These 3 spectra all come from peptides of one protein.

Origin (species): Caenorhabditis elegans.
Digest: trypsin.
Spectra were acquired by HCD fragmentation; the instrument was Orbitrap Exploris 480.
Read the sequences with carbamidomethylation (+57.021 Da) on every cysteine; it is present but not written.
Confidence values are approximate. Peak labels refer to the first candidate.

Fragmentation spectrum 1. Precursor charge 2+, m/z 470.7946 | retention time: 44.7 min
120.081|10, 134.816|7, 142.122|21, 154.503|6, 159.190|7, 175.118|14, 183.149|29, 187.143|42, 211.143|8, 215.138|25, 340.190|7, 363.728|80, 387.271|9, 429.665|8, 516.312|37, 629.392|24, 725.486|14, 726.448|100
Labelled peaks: 726.448 is y_6 | 363.728 is y_6²⁺ | 187.143 is a_2 | 516.312 is y_4 | 183.149 is internal PL-CO | 215.138 is b_2 | 629.392 is y_5 | 175.118 is y_1 | 387.271 is y_3 | 211.143 is internal PL
Call: ITPLELVR
Probability: 0.99

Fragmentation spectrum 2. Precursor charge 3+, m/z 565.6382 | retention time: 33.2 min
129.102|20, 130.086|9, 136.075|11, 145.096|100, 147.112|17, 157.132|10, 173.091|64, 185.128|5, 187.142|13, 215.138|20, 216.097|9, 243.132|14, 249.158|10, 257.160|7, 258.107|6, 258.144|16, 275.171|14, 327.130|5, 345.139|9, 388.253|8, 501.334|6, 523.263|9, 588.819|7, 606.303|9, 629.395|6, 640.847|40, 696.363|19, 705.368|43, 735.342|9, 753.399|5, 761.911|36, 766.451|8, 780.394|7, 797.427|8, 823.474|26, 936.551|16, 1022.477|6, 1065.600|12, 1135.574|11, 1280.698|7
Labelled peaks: 145.096 is a_2 | 173.091 is b_2 | 705.368 is y_12²⁺ | 640.847 is y_11²⁺ | 761.911 is y_13²⁺ | 823.474 is y_7 | 215.138 is internal IE-CO | 129.102 is y_1-H2O | 696.363 is y_12-H2O²⁺ | 147.112 is y_1 | 936.551 is y_8 | 258.144 is y_2-NH3 | 243.132 is internal IE | 275.171 is y_2 | 1065.600 is y_9 | 157.132 is internal AI-CO | 216.097 is internal SQ | 130.086 is y_1-NH3 | 345.139 is internal ESQ | 766.451 is y_6 | 388.253 is y_3 | 797.427 is y_14²⁺ | 257.160 is y_2-H2O | 1280.698 is y_11 | 588.819 is y_10-NH3²⁺ | 629.395 is y_5 | 258.107 is internal QE | 501.334 is y_4 | 185.128 is internal AI | 327.130 is internal ESQ-H2O | 753.399 is y_13-NH3²⁺
Call: TAIESQELGHQLLQK
Probability: 0.99

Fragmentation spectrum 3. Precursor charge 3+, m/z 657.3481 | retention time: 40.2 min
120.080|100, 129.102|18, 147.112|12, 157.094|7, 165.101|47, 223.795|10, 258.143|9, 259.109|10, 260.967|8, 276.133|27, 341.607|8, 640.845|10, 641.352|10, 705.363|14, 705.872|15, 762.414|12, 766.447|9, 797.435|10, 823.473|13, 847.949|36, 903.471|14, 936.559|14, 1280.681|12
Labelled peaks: 120.080 is Imm-F | 847.949 is y_15²⁺ | 276.133 is b_2 | 129.102 is y_1-H2O | 705.363 is y_12²⁺ | 903.471 is b_16-H2O²⁺ | 936.559 is y_8 | 823.473 is y_7 | 147.112 is y_1 | 1280.681 is y_11 | 259.109 is b_2-NH3 | 641.352 is y_11²⁺ isotope | 640.845 is y_11²⁺ | 797.435 is y_14²⁺ | 766.447 is y_6 | 258.143 is y_2-NH3
Call: FQTAIESQELGHQLLQK
Probability: 0.99

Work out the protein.
Intersectin-1 (itsn-1, A0A0K3AS36).

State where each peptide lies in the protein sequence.
ITPLELVR (253-260), FQTAIESQELGHQLLQK (475-491), TAIESQELGHQLLQK (477-491).

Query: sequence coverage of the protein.
Coverage: 25 of 1087 residues, 2%.